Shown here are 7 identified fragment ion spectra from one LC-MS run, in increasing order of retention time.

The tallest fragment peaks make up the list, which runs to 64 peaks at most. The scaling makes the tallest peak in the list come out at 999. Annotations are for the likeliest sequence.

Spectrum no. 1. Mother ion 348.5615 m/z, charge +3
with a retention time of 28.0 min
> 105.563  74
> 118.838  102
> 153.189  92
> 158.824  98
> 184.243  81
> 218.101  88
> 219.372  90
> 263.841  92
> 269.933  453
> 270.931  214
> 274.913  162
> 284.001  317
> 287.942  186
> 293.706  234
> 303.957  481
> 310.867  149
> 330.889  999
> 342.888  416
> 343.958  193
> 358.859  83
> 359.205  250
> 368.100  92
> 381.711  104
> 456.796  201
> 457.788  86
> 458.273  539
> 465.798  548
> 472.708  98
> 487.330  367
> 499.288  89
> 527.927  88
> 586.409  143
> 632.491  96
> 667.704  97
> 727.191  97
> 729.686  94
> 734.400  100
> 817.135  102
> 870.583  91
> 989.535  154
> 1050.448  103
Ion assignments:
  487.330 y4
  586.409 y5 +V
  293.706 y5 2+
  359.205 b3 +RTT
  458.273 b4 +V
  456.796 b8 2+
  342.888 prec-NH3 3+
Putative peptide: RTTVVARKL (near certain, 99%)
Calculated monoisotopic mass: 1042.6611 Da | Bonds covered: 4 of 8 | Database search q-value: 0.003 | Order not fixed by the main ion series: R1-T3, A6-K8

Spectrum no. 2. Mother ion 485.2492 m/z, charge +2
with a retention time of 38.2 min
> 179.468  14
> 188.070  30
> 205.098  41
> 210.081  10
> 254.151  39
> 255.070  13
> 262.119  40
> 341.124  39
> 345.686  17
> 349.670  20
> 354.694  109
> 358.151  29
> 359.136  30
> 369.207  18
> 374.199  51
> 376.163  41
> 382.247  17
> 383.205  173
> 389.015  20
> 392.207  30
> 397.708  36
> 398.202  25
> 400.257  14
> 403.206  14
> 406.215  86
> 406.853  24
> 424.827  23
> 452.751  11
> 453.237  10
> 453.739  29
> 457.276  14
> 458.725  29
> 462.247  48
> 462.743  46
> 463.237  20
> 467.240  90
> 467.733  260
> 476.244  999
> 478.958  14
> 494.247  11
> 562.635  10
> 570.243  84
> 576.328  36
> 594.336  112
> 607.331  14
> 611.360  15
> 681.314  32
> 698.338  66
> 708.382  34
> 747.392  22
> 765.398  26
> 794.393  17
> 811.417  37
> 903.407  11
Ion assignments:
  205.098 y1 +W
  262.119 y2 +G
  376.163 y3 +N
  570.243 y5 +GH
  698.338 y6 +K
  349.670 y6 2+
  811.417 y7 +L
  406.215 y7 2+
  400.257 b4
  457.276 b5 +G
  594.336 b6 +H
  708.382 b7 +N
  354.694 b7 2+
  765.398 b8 +G
  383.205 b8 2+
  358.151 y3-H2O
  359.136 y3-NH3
  681.314 y6-NH3
  794.393 y7-NH3
  254.151 b3-H2O
  382.247 b4-H2O
  576.328 b6-H2O
  345.686 b7-H2O 2+
  747.392 b8-H2O
  374.199 b8-H2O 2+
  476.244 prec-H2O 2+
Putative peptide: GTLKGHNGW (near certain, 99%)
Calculated monoisotopic mass: 968.4828 Da | Bonds covered: 7 of 8 | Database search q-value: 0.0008 | Order not fixed by the main ion series: G1-T2

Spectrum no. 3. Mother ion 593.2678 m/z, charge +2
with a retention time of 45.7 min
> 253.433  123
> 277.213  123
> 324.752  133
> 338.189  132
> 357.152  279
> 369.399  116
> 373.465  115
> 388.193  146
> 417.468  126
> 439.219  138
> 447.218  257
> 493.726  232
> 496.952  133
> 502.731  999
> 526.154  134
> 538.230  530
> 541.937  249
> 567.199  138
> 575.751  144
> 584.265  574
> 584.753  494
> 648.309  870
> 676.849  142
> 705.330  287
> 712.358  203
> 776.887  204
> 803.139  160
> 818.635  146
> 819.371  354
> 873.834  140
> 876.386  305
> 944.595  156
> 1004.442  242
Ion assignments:
  538.230 y6
  388.193 b4
  648.309 b6 +PY
  705.330 b7 +G
  819.371 b9 +GG
  876.386 b10 +G
  1004.442 b11 +Q
  502.731 b11 2+
  493.726 b11-H2O 2+
  584.265 prec-H2O 2+
  584.753 prec-NH3 2+
Putative peptide: RSSGPYGGGGQY (near certain, 99%)
Calculated monoisotopic mass: 1184.5210 Da | Bonds covered: 6 of 11 | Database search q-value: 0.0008 | Order not fixed by the main ion series: R1-G4, P5-Y6

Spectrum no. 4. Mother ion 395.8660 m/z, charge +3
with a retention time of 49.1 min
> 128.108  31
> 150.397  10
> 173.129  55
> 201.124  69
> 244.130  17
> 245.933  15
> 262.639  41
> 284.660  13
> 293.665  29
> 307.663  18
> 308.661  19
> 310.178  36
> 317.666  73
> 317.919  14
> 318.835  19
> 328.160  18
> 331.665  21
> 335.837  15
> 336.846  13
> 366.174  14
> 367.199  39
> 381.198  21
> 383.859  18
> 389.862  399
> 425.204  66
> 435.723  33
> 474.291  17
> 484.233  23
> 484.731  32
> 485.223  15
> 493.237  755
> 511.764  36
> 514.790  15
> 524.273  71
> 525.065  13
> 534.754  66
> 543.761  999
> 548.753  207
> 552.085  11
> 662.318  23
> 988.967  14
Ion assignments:
  310.178 y2 +KY
  425.204 y3 +D
  524.273 y4 +V
  262.639 y4 2+
  328.160 y5 2+ +M
  435.723 y7 2+ +KS
  493.237 y8 2+ +D
  543.761 y9 2+ +T
  201.124 b2 +VT
  662.318 b6
  331.665 b6 2+
  381.198 b7 2+ +V
  484.233 y8-H2O 2+
  534.754 y9-H2O 2+
  173.129 a2
  389.862 prec-H2O 3+
  244.130 int(DK)
Putative peptide: VTDKSMVDKY (near certain, 99%)
Calculated monoisotopic mass: 1184.5747 Da | Bonds covered: 7 of 9 | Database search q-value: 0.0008 | Order not fixed by the main ion series: K4-S5, K9-Y10

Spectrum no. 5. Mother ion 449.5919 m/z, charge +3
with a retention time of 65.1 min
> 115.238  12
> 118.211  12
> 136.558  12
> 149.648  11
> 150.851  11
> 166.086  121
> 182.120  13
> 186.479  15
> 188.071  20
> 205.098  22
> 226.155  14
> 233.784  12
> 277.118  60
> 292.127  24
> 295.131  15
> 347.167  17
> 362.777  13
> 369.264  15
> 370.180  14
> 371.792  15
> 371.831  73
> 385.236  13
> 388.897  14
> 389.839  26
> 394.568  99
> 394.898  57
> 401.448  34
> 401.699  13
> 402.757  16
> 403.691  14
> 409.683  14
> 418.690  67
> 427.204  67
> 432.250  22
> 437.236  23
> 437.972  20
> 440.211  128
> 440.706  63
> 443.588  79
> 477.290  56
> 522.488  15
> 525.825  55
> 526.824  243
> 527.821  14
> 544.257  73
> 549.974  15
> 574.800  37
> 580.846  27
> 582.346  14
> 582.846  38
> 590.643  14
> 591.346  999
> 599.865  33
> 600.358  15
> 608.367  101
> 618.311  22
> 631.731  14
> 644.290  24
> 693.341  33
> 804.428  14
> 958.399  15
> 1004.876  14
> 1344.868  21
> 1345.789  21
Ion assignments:
  166.086 y1 +F
  295.131 y2 +E
  608.367 y10 2+
  477.290 b8 2+
  526.824 b9 2+ +V
  591.346 b10 2+ +E
  277.118 y2-H2O
  582.346 b10-H2O 2+
  443.588 prec-H2O 3+
  226.155 int(PK)
Putative peptide: MPKKRQALVEF (near certain, 99%)
Calculated monoisotopic mass: 1345.7540 Da | Bonds covered: 4 of 10 | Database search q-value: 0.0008 | Order not fixed by the main ion series: P2-L8

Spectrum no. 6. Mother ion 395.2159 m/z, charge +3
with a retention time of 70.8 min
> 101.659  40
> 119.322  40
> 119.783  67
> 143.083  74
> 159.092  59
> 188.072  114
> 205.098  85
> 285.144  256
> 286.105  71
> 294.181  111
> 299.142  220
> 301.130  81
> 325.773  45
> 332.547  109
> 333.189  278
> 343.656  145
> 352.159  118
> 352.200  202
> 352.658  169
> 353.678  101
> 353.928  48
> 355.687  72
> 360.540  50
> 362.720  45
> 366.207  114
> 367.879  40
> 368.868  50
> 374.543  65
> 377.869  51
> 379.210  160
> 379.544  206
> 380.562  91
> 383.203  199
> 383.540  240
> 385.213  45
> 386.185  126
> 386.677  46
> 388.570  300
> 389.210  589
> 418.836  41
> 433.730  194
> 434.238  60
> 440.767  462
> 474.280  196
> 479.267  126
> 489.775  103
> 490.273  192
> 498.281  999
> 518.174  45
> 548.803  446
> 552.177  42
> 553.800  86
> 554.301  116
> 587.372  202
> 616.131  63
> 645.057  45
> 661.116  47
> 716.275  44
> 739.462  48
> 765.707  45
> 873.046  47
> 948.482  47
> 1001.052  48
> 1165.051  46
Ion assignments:
  205.098 y1 +W
  474.280 y3 +RL
  587.372 y4 +I
  294.181 y4 2+
  362.720 y5 2+ +H
  440.767 y6 2+ +R
  498.281 y7 2+ +D
  548.803 y8 2+ +T
  366.207 y8 3+
  299.142 b5 2+
  355.687 b6 2+ +I
  433.730 b7 2+ +R
  490.273 b8 2+ +L
  489.775 y7-NH3 2+
  286.105 b3-H2O
  389.210 prec-H2O 3+
  159.092 imm(W)
Putative peptide: STDRHIRLW (very likely, 95%)
Calculated monoisotopic mass: 1182.6258 Da | Bonds covered: 8 of 8 | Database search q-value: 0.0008 | Order not fixed by the main ion series: none

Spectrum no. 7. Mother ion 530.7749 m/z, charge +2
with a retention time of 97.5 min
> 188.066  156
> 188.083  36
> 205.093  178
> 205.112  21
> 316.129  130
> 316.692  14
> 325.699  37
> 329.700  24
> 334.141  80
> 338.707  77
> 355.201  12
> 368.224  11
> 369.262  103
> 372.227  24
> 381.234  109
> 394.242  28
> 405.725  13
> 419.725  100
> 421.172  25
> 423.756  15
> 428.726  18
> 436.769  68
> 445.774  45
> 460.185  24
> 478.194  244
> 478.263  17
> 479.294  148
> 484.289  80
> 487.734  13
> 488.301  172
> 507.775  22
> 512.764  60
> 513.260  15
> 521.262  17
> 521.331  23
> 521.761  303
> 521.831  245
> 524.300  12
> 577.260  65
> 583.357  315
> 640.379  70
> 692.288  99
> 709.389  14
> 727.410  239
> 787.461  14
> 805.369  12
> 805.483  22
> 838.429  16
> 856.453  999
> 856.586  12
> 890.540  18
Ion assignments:
  334.141 y2 +EW
  421.172 y3 +S
  478.194 y4 +G
  577.260 y5 +V
  692.288 y6 +D
  805.369 y7 +I
  369.262 b3 +RVI
  484.289 b4 +D
  583.357 b5 +V
  640.379 b6 +G
  727.410 b7 +S
  856.453 b8 +E
  428.726 b8 2+
  316.129 y2-H2O
  460.185 y4-H2O
  355.201 b7-H2O 2+
  419.725 b8-H2O 2+
Putative peptide: RVIDVGSEW (near certain, 99%)
Calculated monoisotopic mass: 1059.5349 Da | Bonds covered: 7 of 8 | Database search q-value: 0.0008 | Order not fixed by the main ion series: R1-V2

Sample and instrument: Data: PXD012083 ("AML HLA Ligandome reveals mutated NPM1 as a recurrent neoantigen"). The sample is from Homo sapiens. The study profiles HLA class I and class II (HLA-DR) ligandomes of primary acute myeloid leukemia tumor samples and two AML cell lines to look for endogenous neoantigens from recurrent shared mutations such as NPM1. Thirteen patient PBMC samples were each measured three times with complementary acquisition methods on an Orbitrap Elite, and the cell lines were measured on a Fusion Lumos. Experimental condition: material: peripheral blood mononuclear cells; clinical group: acute myeloid leukemia; extract: HLA-bound peptides (immunoprecipitation). No protease digestion was performed before the peptides were measured. These are CID spectra.